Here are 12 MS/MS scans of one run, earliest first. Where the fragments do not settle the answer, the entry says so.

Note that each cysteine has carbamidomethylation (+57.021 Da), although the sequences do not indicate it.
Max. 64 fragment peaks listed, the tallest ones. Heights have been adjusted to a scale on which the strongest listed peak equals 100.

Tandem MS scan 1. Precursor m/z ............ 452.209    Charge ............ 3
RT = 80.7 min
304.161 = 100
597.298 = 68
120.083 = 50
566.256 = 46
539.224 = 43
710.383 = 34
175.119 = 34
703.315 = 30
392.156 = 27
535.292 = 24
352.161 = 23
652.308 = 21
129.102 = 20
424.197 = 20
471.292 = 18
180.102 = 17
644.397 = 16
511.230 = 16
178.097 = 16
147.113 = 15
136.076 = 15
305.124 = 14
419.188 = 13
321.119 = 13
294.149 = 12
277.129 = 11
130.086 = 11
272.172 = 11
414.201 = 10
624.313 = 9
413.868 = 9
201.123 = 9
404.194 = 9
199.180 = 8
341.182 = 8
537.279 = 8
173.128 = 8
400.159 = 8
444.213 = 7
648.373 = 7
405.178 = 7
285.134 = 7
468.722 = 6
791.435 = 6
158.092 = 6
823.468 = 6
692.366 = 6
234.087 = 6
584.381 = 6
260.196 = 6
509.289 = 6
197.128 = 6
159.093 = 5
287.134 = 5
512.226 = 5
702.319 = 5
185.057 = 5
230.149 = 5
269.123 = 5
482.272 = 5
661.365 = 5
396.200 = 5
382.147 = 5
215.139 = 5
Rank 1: (+42.01)-DYAFIHFDER (confidence 90%)
Chemical formula: C63H83N15O19
Theoretical neutral mass: 1353.5990 Da
Bonds covered: 5 of 9
Protein: Heterogeneous nuclear ribonucleoprotein Q (SYNCRIP, O60506)
Stretches of unproven order: D1-I5
Explained peaks:
| m/z | ion |
|---|---|
| 175.119 | y1 |
| 304.161 | y2 |
| 419.188 | y3 |
| 566.256 | y4 |
| 703.315 | y5 |
| 352.161 | y5^2 |
| 158.092 | y1-NH3 |
| 287.134 | y2-NH3 |
| 285.134 | internal HF |
| 400.159 | internal HFD |
| 120.083 | immonium F |
| 136.076 | immonium Y |

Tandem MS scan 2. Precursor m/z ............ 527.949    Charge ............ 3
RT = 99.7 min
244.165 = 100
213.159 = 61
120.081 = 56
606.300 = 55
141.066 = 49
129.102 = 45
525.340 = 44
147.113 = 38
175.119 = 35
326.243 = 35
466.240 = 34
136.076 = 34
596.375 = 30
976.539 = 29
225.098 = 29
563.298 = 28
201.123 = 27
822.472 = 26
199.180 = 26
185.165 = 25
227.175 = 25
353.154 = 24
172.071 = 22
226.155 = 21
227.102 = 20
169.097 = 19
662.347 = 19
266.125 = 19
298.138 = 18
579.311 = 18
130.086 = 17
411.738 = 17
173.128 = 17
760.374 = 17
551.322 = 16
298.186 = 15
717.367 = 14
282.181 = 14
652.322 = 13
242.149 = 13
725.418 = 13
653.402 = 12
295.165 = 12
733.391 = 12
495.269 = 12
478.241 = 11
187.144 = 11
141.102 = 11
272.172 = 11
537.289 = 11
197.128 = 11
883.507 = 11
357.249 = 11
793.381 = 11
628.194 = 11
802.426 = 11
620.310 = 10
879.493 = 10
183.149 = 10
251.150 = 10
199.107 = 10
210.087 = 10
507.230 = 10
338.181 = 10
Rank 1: (+43.01)-PLSHQPGPEAPALPK (confidence 99%)
Chemical formula: C71H112N20O21
Theoretical neutral mass: 1580.8311 Da
Bonds covered: 11 of 14
Protein: Valine--tRNA ligase (VARS1, P26640)
Stretches of unproven order: L2-H4, P11-A12
Explained peaks:
| m/z | ion |
|---|---|
| 147.113 | y1 |
| 244.165 | y2 |
| 357.249 | y3 |
| 525.340 | y5 |
| 596.375 | y6 |
| 725.418 | y7 |
| 822.472 | y8 |
| 411.738 | y8^2 |
| 879.493 | y9 |
| 976.539 | y10 |
| 141.066 | b1 |
| 478.241 | b4 |
| 606.300 | b5 |
| 760.374 | b7 |
| 129.102 | y1-H2O |
| 130.086 | y1-NH3 |
| 226.155 | a2 |
| 282.181 | internal PAL |
| 298.138 | internal PEA |
| 338.181 | internal LSH |
| 353.154 | internal SHQ |
| 466.240 | internal LSHQ |
| 579.311 | internal PEAPAL |

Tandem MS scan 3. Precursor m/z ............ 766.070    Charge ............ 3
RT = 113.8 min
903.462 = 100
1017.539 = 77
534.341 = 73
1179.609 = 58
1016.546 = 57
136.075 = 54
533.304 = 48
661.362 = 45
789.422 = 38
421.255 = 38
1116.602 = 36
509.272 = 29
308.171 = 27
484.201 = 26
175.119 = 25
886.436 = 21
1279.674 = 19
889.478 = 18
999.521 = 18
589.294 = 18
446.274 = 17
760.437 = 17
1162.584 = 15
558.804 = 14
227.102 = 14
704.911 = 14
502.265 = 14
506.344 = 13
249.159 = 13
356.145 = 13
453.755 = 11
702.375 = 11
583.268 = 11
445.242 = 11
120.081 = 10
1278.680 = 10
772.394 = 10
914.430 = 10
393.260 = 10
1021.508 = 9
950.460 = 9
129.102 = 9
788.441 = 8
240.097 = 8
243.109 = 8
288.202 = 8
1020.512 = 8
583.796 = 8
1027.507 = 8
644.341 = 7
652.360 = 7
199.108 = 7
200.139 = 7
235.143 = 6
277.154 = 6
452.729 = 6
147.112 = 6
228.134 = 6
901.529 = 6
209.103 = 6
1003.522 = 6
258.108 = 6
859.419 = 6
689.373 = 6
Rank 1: IGHLLPEEQVYLNQQSGTIR at M+1 (confidence 90%)
Chemical formula: C101H163N29O32
Theoretical neutral mass: 2294.2019 Da
Bonds covered: 15 of 19
Protein: E3 ubiquitin-protein ligase UBR5 (UBR5, O95071)
Stretches of unproven order: I1-H3, P6-E7, G17-T18
Explained peaks:
| m/z | ion |
|---|---|
| 175.119 | y1 |
| 288.202 | y2 |
| 446.274 | y4 |
| 533.304 | y5 |
| 661.362 | y6 |
| 789.422 | y7 |
| 903.462 | y8 |
| 1016.546 | y9 |
| 1179.609 | y10 |
| 1278.680 | y11 |
| 308.171 | b3 |
| 421.255 | b4 |
| 534.341 | b5 |
| 760.437 | b7 |
| 889.478 | b8 |
| 445.242 | b8^2 |
| 1017.539 | b9 |
| 509.272 | b9^2 |
| 1116.602 | b10 |
| 558.804 | b10^2 |
| 1279.674 | b11 |
| 644.341 | y6-NH3 |
| 772.394 | y7-NH3 |
| 886.436 | y8-NH3 |
| 1162.584 | y10-NH3 |
| 999.521 | b9-H2O |
| 393.260 | a4 |
| 506.344 | a5 |
| 199.108 | internal PE-CO |
| 200.139 | internal QV-CO |
| 227.102 | internal PE |
| 228.134 | internal QV |
| 240.097 | internal EQ-H2O |
| 243.109 | internal NQ |
| 249.159 | internal YL-CO |
| 258.108 | internal EQ |
| 277.154 | internal YL |
| 356.145 | internal PEE |
| 484.201 | internal PEEQ |
| 583.268 | internal PEEQV |
| 136.075 | immonium Y |

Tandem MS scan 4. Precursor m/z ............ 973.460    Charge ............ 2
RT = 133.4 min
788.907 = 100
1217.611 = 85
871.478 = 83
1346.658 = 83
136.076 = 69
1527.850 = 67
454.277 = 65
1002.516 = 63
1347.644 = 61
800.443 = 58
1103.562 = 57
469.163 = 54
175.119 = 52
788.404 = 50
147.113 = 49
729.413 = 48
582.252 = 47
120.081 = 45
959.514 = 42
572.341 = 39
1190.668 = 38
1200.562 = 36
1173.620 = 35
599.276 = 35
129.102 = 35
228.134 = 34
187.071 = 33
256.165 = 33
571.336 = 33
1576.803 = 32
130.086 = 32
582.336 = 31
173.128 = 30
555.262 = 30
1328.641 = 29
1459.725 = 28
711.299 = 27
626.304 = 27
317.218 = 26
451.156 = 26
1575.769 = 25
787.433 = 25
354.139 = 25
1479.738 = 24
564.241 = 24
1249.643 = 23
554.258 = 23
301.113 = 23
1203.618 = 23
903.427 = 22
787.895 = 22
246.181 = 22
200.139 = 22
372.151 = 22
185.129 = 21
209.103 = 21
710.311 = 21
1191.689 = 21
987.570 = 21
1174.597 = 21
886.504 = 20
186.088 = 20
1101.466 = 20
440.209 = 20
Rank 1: GGAGENLENTMAAFQHAVK at M+1 (confidence 90%)
Chemical formula: C82H129N25O28S
Theoretical neutral mass: 1943.9160 Da
Bonds covered: 14 of 18
Protein: Lysophospholipase D GDPD1 (GDPD1, Q8N9F7)
Stretches of unproven order: G1-A3, G4-E5, A13-F14
Explained peaks:
| m/z | ion |
|---|---|
| 147.113 | y1 |
| 246.181 | y2 |
| 317.218 | y3 |
| 454.277 | y4 |
| 582.336 | y5 |
| 800.443 | y7 |
| 871.478 | y8 |
| 1002.516 | y9 |
| 1103.562 | y10 |
| 1217.611 | y11 |
| 1346.658 | y12 |
| 1459.725 | y13 |
| 186.088 | b3 |
| 372.151 | b5 |
| 599.276 | b7 |
| 129.102 | y1-H2O |
| 130.086 | y1-NH3 |
| 1328.641 | y12-H2O |
| 354.139 | b5-H2O |
| 469.163 | b6-NH3 |
| 582.252 | b7-NH3 |
| 710.311 | b8-H2O |
| 711.299 | b8-NH3 |
| 187.071 | internal GE |
| 200.139 | internal NL-CO |
| 209.103 | internal HA |
| 228.134 | internal NL |
| 301.113 | internal GEN |
| 120.081 | immonium F |

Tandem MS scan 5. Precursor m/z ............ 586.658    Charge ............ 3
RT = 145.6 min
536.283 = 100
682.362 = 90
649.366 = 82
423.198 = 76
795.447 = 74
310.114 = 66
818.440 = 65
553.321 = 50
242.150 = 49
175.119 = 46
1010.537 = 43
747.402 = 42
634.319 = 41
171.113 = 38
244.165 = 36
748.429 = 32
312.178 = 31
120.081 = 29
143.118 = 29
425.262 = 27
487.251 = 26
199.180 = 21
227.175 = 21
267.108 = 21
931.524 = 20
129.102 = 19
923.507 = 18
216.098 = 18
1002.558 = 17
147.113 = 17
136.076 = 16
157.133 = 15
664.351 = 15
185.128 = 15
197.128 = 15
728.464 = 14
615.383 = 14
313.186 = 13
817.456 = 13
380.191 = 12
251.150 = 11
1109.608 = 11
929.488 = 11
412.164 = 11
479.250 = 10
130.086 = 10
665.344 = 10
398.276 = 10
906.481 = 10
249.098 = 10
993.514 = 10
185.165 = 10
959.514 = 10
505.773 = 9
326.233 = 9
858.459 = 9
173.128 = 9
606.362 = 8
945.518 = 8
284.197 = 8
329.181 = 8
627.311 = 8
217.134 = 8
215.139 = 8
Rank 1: (+43.01)-EHLILVSQLEQLHR (confidence 99%)
Chemical formula: C77H128N24O23
Theoretical neutral mass: 1756.9584 Da
Bonds covered: 12 of 13
Protein: Gamma-tubulin complex component 2 (TUBGCP2, Q9BSJ2)
Stretches of unproven order: E1-H2
Explained peaks:
| m/z | ion |
|---|---|
| 175.119 | y1 |
| 312.178 | y2 |
| 425.262 | y3 |
| 553.321 | y4 |
| 682.362 | y5 |
| 795.447 | y6 |
| 923.507 | y7 |
| 1010.537 | y8 |
| 505.773 | y8^2 |
| 1109.608 | y9 |
| 310.114 | b2 |
| 423.198 | b3 |
| 536.283 | b4 |
| 649.366 | b5 |
| 748.429 | b6 |
| 664.351 | y5-H2O |
| 906.481 | y7-NH3 |
| 993.514 | y8-NH3 |
| 817.456 | b7-H2O |
| 945.518 | b8-H2O |
| 199.180 | internal LI-CO |
| 216.098 | internal SQ |
| 227.175 | internal LI |
| 242.150 | internal QL |
| 251.150 | internal HL |
| 329.181 | internal SQL |

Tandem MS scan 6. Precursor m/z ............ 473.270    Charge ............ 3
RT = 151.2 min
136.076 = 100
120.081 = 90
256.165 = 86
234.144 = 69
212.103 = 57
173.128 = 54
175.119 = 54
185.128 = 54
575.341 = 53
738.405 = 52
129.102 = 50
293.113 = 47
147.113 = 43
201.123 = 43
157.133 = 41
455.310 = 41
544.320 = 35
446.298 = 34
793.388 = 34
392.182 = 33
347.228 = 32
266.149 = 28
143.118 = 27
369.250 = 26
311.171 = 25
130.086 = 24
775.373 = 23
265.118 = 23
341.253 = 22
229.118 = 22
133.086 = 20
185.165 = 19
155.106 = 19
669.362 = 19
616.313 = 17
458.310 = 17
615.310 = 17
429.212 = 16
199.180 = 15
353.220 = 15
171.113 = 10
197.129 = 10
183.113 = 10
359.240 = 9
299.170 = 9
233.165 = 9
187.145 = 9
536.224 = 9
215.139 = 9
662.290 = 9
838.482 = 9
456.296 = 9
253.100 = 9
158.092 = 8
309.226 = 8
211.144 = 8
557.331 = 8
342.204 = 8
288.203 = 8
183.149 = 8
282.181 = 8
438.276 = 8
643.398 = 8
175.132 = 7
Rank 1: LAALPN(+0.98)VYEVISK (confidence 70%); alternatively LAALPNVYEVISK at M+1 (confidence 30%)
Protein: DNA replication licensing factor MCM5 (MCM5, P33992)
Explained peaks (best match):
| m/z | ion |
|---|---|
| 147.113 | y1 |
| 234.144 | y2 |
| 347.228 | y3 |
| 446.298 | y4 |
| 575.341 | y5 |
| 738.405 | y6 |
| 185.128 | b2 |
| 256.165 | b3 |
| 369.250 | b4 |
| 129.102 | y1-H2O |
| 130.086 | y1-NH3 |
| 215.139 | y4-NH3^2 |
| 557.331 | y5-H2O |
| 157.133 | a2 |
| 341.253 | a4 |
| 282.181 | internal ALP |
| 342.204 | internal EVI |
| 353.220 | internal AALP |
| 392.182 | internal VYE |
| 136.076 | immonium Y |

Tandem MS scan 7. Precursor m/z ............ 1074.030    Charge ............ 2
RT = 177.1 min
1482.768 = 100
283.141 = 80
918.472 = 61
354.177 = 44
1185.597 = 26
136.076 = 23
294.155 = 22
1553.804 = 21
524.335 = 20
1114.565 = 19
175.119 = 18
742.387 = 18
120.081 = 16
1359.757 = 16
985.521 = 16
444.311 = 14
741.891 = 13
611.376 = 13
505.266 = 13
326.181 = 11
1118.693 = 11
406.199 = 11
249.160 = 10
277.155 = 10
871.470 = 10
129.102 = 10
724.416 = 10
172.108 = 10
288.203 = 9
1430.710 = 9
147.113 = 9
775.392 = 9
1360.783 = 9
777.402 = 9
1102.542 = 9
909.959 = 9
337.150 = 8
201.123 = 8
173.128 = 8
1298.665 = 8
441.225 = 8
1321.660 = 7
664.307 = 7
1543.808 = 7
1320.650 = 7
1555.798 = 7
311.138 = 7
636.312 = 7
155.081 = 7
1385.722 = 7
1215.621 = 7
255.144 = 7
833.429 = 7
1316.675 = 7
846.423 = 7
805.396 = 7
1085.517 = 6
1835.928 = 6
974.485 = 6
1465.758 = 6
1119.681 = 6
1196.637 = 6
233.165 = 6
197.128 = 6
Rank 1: FYPGQAPSLAENFAEHVLR at M+1 (confidence 90%)
Chemical formula: C99H144N26O28
Theoretical neutral mass: 2145.0643 Da
Bonds covered: 13 of 18
Protein: Mitochondrial chaperone BCS1 (BCS1L, Q9Y276)
Stretches of unproven order: F1-Y2, P3-Q5, A14-E15, H16-V17
Explained peaks:
| m/z | ion |
|---|---|
| 175.119 | y1 |
| 288.203 | y2 |
| 524.335 | y4 |
| 724.416 | y6 |
| 871.470 | y7 |
| 985.521 | y8 |
| 1114.565 | y9 |
| 1185.597 | y10 |
| 1298.665 | y11 |
| 1385.722 | y12 |
| 1482.768 | y13 |
| 741.891 | y13^2 |
| 1553.804 | y14 |
| 777.402 | y14^2 |
| 1835.928 | y17 |
| 918.472 | y17^2 |
| 311.138 | b2 |
| 664.307 | b6 |
| 1465.758 | y13-NH3 |
| 909.959 | y17-NH3^2 |
| 283.141 | a2 |
| 636.312 | a6 |
| 155.081 | internal PG |
| 173.128 | internal SL-CO |
| 201.123 | internal SL |
| 354.177 | internal PGQA |
| 120.081 | immonium F |
| 136.076 | immonium Y |
| 742.387 | y13^2 isotope |

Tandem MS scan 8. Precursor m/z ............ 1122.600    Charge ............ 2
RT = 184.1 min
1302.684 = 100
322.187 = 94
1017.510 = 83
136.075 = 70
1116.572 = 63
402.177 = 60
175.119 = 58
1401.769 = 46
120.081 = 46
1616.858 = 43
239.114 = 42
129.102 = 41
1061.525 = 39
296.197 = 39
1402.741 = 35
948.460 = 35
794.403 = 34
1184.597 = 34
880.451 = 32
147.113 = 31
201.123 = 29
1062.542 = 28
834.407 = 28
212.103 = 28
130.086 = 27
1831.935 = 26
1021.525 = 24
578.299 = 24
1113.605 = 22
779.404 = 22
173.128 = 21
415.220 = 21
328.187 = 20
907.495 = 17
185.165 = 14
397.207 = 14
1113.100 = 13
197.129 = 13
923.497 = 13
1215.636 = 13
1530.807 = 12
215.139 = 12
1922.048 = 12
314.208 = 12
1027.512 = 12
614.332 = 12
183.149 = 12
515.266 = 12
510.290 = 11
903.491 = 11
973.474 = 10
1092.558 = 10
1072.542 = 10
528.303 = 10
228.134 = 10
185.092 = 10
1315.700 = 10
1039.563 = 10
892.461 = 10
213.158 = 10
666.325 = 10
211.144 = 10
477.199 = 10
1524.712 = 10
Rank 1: LSLVDVSQVSVVHTLQTDFR at M+1 (confidence 90%)
Chemical formula: C99H163N27O32
Theoretical neutral mass: 2242.1957 Da
Bonds covered: 14 of 19
Protein: SPRY domain-containing protein 4 (SPRYD4, Q8WW59)
Stretches of unproven order: L1-S2, V4-D5, S7-Q8, Q16-D18
Explained peaks:
| m/z | ion |
|---|---|
| 175.119 | y1 |
| 322.187 | y2 |
| 666.325 | y5 |
| 779.404 | y6 |
| 880.451 | y7 |
| 1017.510 | y8 |
| 1116.572 | y9 |
| 1215.636 | y10 |
| 1302.684 | y11 |
| 1401.769 | y12 |
| 1616.858 | y14 |
| 201.123 | b2 |
| 314.208 | b3 |
| 528.303 | b5 |
| 1922.048 | b18 |
| 296.197 | b3-H2O |
| 510.290 | b5-H2O |
| 173.128 | a2 |
| 1113.100 | precursor-H2O^2 |
| 1113.605 | precursor-NH3^2 |
| 185.165 | internal LV-CO |
| 197.129 | internal TL-H2O |
| 213.158 | internal LV |
| 215.139 | internal TL |
| 228.134 | internal QV |
| 239.114 | internal HT |
| 328.187 | internal LVD |
| 415.220 | internal SLVD |
| 120.081 | immonium F |

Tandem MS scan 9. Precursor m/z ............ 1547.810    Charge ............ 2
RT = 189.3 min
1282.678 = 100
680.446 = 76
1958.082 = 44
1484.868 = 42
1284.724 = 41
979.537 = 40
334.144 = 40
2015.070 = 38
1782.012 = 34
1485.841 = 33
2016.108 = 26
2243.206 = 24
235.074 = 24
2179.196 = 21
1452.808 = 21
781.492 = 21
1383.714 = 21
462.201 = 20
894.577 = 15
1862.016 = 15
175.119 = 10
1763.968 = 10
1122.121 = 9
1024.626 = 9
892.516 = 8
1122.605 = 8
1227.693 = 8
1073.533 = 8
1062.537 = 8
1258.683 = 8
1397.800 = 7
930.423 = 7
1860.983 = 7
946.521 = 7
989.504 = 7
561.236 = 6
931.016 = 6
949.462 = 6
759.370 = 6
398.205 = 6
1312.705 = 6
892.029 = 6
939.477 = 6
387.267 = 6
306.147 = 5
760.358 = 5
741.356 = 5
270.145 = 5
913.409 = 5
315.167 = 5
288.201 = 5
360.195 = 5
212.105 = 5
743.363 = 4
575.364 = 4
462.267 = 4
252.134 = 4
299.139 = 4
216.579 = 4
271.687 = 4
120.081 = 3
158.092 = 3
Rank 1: NFSGTASTSLLGPPPGLLTPPVATELSQNAR at M+1 (confidence 90%)
Chemical formula: C136H221N37O45
Theoretical neutral mass: 3092.6142 Da
Bonds covered: 10 of 30
Protein: Cell cycle and apoptosis regulator protein 2 (CCAR2, Q8N163)
Stretches of unproven order: N1-A6, S7-L11, P15-L18, P20-V22, A23-Q28, N29-A30
Explained peaks:
| m/z | ion |
|---|---|
| 175.119 | y1 |
| 360.195 | y3 |
| 989.504 | y9 |
| 1282.678 | y12 |
| 1383.714 | y13 |
| 1763.968 | y17 |
| 1860.983 | y18 |
| 931.016 | y18^2 |
| 1958.082 | y19 |
| 979.537 | y19^2 |
| 2015.070 | y20 |
| 1258.683 | y25^2 |
| 158.092 | y1-NH3 |
| 561.236 | b6-NH3 |
| 252.134 | internal GPP |
| 462.267 | internal PPPGL |
| 120.081 | immonium F |

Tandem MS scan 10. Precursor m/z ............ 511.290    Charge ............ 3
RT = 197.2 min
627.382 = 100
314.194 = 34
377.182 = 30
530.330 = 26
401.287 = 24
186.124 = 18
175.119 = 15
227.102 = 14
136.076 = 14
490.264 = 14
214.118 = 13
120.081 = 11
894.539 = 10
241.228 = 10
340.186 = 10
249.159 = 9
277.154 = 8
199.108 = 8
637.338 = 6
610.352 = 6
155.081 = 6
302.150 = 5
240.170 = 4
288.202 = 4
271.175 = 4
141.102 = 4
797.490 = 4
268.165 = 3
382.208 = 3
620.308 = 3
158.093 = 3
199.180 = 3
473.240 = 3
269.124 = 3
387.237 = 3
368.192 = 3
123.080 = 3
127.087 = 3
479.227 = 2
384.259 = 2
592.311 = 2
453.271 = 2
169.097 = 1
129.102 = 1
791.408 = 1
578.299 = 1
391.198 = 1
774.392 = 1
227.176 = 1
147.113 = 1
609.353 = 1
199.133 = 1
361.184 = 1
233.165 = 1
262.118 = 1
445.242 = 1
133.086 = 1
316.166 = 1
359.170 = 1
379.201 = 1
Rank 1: NVYLFPGIPELLR at M+1 (confidence 90%)
Chemical formula: C74H115N17O18
Theoretical neutral mass: 1529.8606 Da
Bonds covered: 11 of 12
Protein: FAD synthase (FLAD1, Q8NFF5)
Stretches of unproven order: N1-V2
Explained peaks:
| m/z | ion |
|---|---|
| 175.119 | y1 |
| 288.202 | y2 |
| 401.287 | y3 |
| 530.330 | y4 |
| 627.382 | y5 |
| 314.194 | y5^2 |
| 797.490 | y7 |
| 894.539 | y8 |
| 214.118 | b2 |
| 377.182 | b3 |
| 490.264 | b4 |
| 637.338 | b5 |
| 791.408 | b7 |
| 158.093 | y1-NH3 |
| 271.175 | y2-NH3 |
| 384.259 | y3-NH3 |
| 610.352 | y5-NH3 |
| 359.170 | b3-H2O |
| 473.240 | b4-NH3 |
| 620.308 | b5-NH3 |
| 186.124 | a2 |
| 127.087 | internal PG-CO |
| 155.081 | internal PG |
| 199.108 | internal PE-CO |
| 199.180 | internal LL-CO |
| 227.102 | internal PE |
| 227.176 | internal LL |
| 249.159 | internal YL-CO |
| 268.165 | internal PGI |
| 277.154 | internal YL |
| 302.150 | internal FPG |
| 340.186 | internal IPE |
| 453.271 | internal IPEL |
| 120.081 | immonium F |
| 136.076 | immonium Y |

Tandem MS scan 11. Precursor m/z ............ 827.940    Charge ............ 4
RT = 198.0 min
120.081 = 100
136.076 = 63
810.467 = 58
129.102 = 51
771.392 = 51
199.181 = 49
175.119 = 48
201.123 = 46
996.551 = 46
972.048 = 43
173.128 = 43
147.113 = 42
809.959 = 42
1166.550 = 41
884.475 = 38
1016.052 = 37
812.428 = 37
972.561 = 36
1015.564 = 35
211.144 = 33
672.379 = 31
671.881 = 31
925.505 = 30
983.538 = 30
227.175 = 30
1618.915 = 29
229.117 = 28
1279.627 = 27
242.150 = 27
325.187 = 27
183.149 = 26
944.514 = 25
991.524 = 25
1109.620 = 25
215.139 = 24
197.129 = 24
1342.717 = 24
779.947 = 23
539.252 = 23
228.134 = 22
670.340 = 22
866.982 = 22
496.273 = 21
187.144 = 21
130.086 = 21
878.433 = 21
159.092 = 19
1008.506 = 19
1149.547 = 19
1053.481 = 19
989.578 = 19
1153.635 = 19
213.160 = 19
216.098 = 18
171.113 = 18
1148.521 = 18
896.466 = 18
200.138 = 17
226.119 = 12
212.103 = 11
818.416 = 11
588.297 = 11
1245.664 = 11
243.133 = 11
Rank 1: LLGTQHGEGN(+0.98)SALSPLNPGELLIALHNIDSVK (confidence 65%); alternatively LLGTQ(+0.98)HGEGNSALSPLNPGELLIALHNIDSVK (confidence 25%)
Protein: Symplekin (SYMPK, Q92797)
Explained peaks (best match):
| m/z | ion |
|---|---|
| 147.113 | y1 |
| 812.428 | y7 |
| 925.505 | y8 |
| 996.551 | y9 |
| 1109.620 | y10 |
| 1618.915 | y15 |
| 809.959 | y15^2 |
| 866.982 | y16^2 |
| 972.048 | y18^2 |
| 1015.564 | y19^2 |
| 227.175 | b2 |
| 1166.550 | b12 |
| 1279.627 | b13 |
| 129.102 | y1-H2O |
| 130.086 | y1-NH3 |
| 496.273 | b5-NH3 |
| 818.416 | b8-H2O |
| 539.252 | b11-H2O^2 |
| 1148.521 | b12-H2O |
| 199.181 | a2 |
| 325.187 | internal PLN |
| 810.467 | y15^2 isotope |

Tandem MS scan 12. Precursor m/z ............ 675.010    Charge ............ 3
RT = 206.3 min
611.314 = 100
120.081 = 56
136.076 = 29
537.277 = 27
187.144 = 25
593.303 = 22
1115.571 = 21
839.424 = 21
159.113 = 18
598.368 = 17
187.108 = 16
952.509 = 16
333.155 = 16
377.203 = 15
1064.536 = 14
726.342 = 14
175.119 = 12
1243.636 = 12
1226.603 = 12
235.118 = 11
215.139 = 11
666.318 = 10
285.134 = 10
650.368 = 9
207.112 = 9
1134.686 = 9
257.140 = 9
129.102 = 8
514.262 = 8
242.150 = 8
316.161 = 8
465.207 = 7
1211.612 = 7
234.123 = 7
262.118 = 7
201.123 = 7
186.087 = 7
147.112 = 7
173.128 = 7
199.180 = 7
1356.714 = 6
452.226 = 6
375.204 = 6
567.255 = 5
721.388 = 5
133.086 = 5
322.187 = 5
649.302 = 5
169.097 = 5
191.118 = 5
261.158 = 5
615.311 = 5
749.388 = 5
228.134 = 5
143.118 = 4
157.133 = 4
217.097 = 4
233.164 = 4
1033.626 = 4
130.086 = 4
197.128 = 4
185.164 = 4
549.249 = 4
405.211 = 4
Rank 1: VSFANFIQYLLDPHTEK at M+1 (confidence 55%); alternatively VSFAN(+0.98)FIQYLLDPHTEK (confidence 30%)
Protein: Carbohydrate sulfotransferase 12 (CHST12, Q9NRB3)
Explained peaks (best match):
| m/z | ion |
|---|---|
| 147.112 | y1 |
| 377.203 | y3 |
| 514.262 | y4 |
| 611.314 | y5 |
| 726.342 | y6 |
| 839.424 | y7 |
| 952.509 | y8 |
| 1115.571 | y9 |
| 1243.636 | y10 |
| 1356.714 | y11 |
| 187.108 | b2 |
| 405.211 | b4 |
| 666.318 | b6 |
| 129.102 | y1-H2O |
| 130.086 | y1-NH3 |
| 593.303 | y5-H2O |
| 1226.603 | y10-NH3 |
| 169.097 | b2-H2O |
| 649.302 | b6-NH3 |
| 159.113 | a2 |
| 186.087 | internal AN |
| 233.164 | internal FI-CO |
| 234.123 | internal NF-CO |
| 235.118 | internal PH |
| 242.150 | internal IQ |
| 261.158 | internal FI |
| 262.118 | internal NF |
| 333.155 | internal FAN |
| 375.204 | internal NFI |
| 465.207 | internal PHTE |
| 120.081 | immonium F |
| 136.076 | immonium Y |

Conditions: The sample was obtained from Homo sapiens. Sample details: run type: fraction series; strain: HEK293; material: cells; dose: 250 µg peptide; fraction: 04. Proteins were subjected to digestion with trypsin. Fragmented using HCD.